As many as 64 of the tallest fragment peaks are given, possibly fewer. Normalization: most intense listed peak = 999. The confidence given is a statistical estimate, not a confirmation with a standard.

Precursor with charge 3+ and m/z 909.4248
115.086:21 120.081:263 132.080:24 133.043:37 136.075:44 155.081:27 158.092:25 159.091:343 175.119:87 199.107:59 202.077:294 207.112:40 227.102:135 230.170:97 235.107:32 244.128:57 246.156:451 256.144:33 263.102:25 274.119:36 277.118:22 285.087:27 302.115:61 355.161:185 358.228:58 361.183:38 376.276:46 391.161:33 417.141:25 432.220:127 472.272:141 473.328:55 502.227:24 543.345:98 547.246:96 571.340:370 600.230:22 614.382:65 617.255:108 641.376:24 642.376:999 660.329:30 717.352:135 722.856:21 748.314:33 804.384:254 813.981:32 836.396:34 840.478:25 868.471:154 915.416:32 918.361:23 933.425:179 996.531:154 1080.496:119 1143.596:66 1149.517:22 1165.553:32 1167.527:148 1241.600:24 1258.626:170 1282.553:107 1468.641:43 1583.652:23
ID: [+229.1629]-QNVAPEQFDWDSFESGLDADAR (confident)
Modifications: a TMT 6/10/11-plex tag on the N-terminus
Molecular formula: C116[13C]4H173N30[15N]O42
Monoisotopic mass: 2725.2459 Da
Matched intensity: 87%
Peaks accounted for:
115.086 21 ?
120.081 263 Imm-F
132.080 24 ?
133.043 37 ?
136.075 44 ?
155.081 27 ?
158.092 25 y1-NH3
159.091 343 Imm-W
175.119 87 y1
199.107 59 internal-PE-CO
202.077 294 ?
207.112 40 internal-SF-CO
227.102 135 internal-PE
230.170 97 intact tag
235.107 32 internal-SF
244.128 57 ?
246.156 451 y2
256.144 33 ?
263.102 25 internal-FD
274.119 36 internal-DW-CO
277.118 22 internal-FE
285.087 27 ?
302.115 61 internal-DW
355.161 185 internal-PEQ
358.228 58 b1
361.183 38 y3
376.276 46 ?
391.161 33 internal-QFD
417.141 25 internal-DWD
432.220 127 y4
472.272 141 b2
473.328 55 ?
502.227 24 internal-PEQF
543.345 98 a3
547.246 96 y5
571.340 370 b3
600.230 22 ?
614.382 65 a4
617.255 108 internal-PEQFD
641.376 24 ?
642.376 999 b4
660.329 30 y6
717.352 135 y7
722.856 21 ?
748.314 33 ?
804.384 254 y8
813.981 32 ?
836.396 34 ?
840.478 25 a6
868.471 154 b6
915.416 32 y9-H2O
918.361 23 ?
933.425 179 y9
996.531 154 b7
1080.496 119 y10
1143.596 66 b8
1149.517 22 y11-H2O
1165.553 32 ?
1167.527 148 y11
1241.600 24 b9-NH3
1258.626 170 b9
1282.553 107 y12
1468.641 43 y13
1583.652 23 y14

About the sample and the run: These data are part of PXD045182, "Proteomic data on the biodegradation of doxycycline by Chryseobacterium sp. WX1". Taxonomy: Chryseobacterium sp. P567. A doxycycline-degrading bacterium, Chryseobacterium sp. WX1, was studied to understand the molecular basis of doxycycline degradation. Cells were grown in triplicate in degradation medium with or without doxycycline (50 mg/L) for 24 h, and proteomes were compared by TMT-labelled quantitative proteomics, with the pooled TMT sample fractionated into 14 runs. Digested with trypsin. Spectra were recorded on Orbitrap Exploris 480 using HCD fragmentation.